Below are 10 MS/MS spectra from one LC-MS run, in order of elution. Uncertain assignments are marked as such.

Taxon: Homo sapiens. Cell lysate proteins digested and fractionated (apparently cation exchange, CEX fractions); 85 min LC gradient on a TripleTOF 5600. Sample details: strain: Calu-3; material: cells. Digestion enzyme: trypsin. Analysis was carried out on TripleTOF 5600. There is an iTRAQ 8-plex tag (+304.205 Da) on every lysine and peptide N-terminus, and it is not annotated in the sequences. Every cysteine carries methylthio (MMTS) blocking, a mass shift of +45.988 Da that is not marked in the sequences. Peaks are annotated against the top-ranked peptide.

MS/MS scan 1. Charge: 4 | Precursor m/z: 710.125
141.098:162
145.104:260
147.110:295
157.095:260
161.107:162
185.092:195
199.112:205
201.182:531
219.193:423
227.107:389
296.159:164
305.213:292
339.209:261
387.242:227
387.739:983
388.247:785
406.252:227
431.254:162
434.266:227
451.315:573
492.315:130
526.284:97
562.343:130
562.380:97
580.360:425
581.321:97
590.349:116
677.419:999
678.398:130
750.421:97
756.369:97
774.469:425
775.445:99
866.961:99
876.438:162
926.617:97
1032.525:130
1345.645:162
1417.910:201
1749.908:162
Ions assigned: 451.315: y1 +K, 580.360: y2 +E, 677.419: y3 +P, 339.209: y3^2+, 774.469: y4 +P, 387.739: y4^2+, 431.254: y5^2+ +S, 590.349: b3 +TPS, 1032.525: b13^2+, 866.961: b10-18^2+, 562.343: a3, 185.092: internal PS, 305.213: tag ion
Possible sequences:
1. TPSPKEEDEEPESPPEK - 90%

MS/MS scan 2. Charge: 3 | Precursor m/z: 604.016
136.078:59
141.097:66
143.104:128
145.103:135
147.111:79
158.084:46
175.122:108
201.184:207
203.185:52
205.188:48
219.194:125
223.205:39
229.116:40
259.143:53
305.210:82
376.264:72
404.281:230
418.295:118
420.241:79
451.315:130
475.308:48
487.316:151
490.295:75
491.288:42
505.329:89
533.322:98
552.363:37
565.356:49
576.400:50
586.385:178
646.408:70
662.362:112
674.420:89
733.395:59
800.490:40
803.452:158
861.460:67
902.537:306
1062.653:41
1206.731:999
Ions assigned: 451.315: y1 +K, 565.356: y2 +N, 420.241: b1 +D, 533.322: b2 +L, 662.362: b3 +E, 733.395: b4 +A, 861.460: b5 +Q, 505.329: a2, 305.210: tag ion
Possible sequences:
1. DLEAQIEAANK - 80%

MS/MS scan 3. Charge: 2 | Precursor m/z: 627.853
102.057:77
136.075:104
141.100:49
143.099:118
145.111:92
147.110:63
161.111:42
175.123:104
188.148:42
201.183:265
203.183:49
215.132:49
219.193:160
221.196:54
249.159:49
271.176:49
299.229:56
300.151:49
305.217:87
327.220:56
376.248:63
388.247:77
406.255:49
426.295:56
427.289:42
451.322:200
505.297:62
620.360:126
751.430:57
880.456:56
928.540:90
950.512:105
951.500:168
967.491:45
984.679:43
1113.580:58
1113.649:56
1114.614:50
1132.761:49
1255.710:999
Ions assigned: 376.248: b1 +A, 505.297: b2 +E, 967.491: b6, 271.176: y2-17, 136.075: immonium Y
Possible sequences:
1. AELGEYIR - 90%

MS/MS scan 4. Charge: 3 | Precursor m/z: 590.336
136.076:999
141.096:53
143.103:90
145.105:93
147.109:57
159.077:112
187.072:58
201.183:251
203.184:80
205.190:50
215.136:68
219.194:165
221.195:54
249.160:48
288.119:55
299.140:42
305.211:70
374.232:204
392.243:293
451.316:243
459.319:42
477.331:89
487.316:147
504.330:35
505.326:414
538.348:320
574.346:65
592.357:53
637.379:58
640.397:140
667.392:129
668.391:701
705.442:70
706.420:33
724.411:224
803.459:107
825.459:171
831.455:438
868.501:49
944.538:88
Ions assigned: 451.316: y1 +K, 538.348: y2 +S, 667.392: y3 +E, 724.411: y4 +G, 825.459: y5 +T, 392.243: b1 +S, 505.326: b2 +I, 668.391: b3 +Y, 831.455: b4 +Y, 944.538: b5 +I, 487.316: b2-18, 477.331: a2, 640.397: a3, 803.459: a4, 159.077: internal TG, 187.072: internal GE, 215.136: internal IT, 288.119: internal TGE, 136.076: immonium Y, 305.211: tag ion
Possible sequences:
1. SIYYITGESK - 99%

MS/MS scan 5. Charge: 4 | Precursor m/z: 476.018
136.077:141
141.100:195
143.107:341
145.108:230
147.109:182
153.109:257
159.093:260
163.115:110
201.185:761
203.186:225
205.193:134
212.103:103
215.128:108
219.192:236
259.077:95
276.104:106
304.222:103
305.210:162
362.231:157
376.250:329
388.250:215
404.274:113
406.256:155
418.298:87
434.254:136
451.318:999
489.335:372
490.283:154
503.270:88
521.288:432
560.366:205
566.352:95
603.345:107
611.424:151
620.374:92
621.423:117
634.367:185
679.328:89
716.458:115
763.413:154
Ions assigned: 451.318: y1 +K, 621.423: y3 +GL, 406.256: b1 +T, 521.288: b2 +D, 634.367: b3 +L, 763.413: b4 +E, 503.270: b2-18, 305.210: tag ion
Possible sequences:
1. TDLEM[Oxidation]QIEGLK - 99%

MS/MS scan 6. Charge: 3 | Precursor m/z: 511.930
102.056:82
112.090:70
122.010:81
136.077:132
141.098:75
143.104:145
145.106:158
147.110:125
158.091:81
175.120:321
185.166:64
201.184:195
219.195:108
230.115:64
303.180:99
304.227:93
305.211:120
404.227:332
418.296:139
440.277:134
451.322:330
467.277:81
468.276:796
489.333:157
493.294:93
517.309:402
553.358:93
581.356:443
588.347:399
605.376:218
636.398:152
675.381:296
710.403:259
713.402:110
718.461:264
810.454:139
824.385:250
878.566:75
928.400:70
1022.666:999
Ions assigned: 175.120: y1 +R, 303.180: y2 +Q, 404.227: y3 +T, 517.309: y4 +L, 588.347: y5 +A, 675.381: y6 +S, 824.385: y7 +C, 468.276: b1 +Y, 581.356: b2 +L, 710.403: b3 +E, 158.091: y1-17, 440.277: a1, 553.358: a2, 230.115: internal TQ, 102.056: immonium E, 136.077: immonium Y, 305.211: tag ion
Possible sequences:
1. YLECSALTQR - 99%

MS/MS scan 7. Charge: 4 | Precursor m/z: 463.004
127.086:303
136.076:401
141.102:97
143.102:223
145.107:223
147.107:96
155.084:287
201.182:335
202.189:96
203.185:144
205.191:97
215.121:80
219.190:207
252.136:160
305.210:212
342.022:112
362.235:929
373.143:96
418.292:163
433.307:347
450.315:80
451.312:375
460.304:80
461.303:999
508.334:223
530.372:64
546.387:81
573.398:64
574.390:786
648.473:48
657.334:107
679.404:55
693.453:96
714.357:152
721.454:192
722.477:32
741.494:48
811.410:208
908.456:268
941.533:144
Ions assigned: 451.312: y1 +K, 508.334: y2 +G, 657.334: y3 +C, 714.357: y4 +G, 811.410: y5 +P, 908.456: y6 +P, 362.235: b1 +G, 461.303: b2 +V, 574.390: b3 +L, 721.454: b4 +F, 941.533: b6 +YG, 433.307: a2, 546.387: a3, 252.136: internal GPP, 136.076: immonium Y, 305.210: tag ion
Possible sequences:
1. GVLFYGPPGCGK - 99%

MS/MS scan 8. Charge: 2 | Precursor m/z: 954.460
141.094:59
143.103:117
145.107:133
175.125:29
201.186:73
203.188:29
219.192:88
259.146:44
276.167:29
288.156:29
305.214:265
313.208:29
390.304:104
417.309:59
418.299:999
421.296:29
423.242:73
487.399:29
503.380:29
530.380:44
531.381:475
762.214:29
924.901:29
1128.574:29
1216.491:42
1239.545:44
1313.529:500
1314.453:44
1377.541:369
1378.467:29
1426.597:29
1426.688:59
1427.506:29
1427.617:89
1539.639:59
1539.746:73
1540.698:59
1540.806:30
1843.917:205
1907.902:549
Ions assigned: 276.167: y2 +TR, 423.242: y3 +F, 1377.541: y12, 418.299: b1 +I, 531.381: b2 +I, 1128.574: b7, 1216.491: y11-64, 390.304: a1, 503.380: a2, 305.214: tag ion
Possible sequences:
1. IIPGFM[Oxidation]CQGGDFTR - 90%

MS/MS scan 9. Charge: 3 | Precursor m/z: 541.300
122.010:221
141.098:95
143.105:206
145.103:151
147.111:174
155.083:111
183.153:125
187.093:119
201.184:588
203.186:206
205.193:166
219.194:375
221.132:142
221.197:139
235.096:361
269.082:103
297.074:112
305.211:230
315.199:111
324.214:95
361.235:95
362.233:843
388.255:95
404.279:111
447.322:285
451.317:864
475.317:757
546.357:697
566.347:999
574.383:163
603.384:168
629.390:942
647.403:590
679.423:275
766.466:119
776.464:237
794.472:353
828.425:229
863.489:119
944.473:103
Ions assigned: 451.317: y1 +K, 566.347: y2 +D, 679.423: y3 +L, 828.425: y4 +C, 362.233: b1 +G, 475.317: b2 +L, 546.357: b3 +A, 647.403: b4 +T, 794.472: b5 +F, 629.390: b4-18, 776.464: b5-18, 447.322: a2, 297.074: internal FC, 305.211: tag ion
Possible sequences:
1. GLATFCLDK - 99%

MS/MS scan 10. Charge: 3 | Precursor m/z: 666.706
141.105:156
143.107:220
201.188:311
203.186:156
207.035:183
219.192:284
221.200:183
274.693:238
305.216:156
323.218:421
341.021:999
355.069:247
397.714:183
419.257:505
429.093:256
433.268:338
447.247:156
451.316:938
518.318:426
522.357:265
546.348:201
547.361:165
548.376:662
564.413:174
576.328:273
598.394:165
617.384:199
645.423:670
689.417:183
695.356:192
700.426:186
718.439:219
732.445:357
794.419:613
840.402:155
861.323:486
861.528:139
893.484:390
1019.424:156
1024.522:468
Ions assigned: 451.316: y1 +K, 548.376: y2 +P, 274.693: y2^2+, 645.423: y3 +P, 323.218: y3^2+, 732.445: y4 +S, 433.268: b1 +Q, 546.348: b2 +I, 695.356: b3 +C, 794.419: b4 +V, 893.484: b5 +V, 1024.522: b6 +M
Possible sequences:
1. QICVVMLESPPK - 99%